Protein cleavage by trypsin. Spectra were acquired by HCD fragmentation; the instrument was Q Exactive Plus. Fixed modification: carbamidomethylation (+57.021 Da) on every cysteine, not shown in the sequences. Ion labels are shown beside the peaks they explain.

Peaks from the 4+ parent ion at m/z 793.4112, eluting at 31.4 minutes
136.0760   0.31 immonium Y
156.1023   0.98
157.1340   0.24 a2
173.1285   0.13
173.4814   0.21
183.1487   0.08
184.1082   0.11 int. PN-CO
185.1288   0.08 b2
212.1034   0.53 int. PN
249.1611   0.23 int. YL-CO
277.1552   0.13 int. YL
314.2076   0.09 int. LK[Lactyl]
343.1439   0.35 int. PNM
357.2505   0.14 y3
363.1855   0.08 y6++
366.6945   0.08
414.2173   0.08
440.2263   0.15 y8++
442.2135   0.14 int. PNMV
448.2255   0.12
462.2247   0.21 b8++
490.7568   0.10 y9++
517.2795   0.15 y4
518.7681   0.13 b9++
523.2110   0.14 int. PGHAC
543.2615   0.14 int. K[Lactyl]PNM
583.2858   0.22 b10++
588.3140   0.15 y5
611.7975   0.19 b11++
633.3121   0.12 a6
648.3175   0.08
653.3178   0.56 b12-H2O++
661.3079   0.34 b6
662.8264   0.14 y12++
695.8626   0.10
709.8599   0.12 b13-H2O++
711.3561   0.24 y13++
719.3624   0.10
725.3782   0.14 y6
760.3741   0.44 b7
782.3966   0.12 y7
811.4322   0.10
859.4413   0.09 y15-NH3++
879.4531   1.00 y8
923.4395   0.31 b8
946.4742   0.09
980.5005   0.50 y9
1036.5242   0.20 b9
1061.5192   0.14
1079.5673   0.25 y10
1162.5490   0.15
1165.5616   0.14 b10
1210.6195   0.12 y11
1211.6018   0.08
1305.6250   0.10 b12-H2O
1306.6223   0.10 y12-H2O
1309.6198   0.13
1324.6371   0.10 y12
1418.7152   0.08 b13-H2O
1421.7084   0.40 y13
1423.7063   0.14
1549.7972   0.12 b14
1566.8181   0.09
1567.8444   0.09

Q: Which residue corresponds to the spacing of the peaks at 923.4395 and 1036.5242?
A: Between the peaks lies a gap of 113.0847, matching leucine or isoleucine (L/I), for which the residue mass is 113.0841.

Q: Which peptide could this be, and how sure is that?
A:
1. ALSDHHVYLEGTLLK[Lactyl]PNMVTPGHACPIK, probability 90%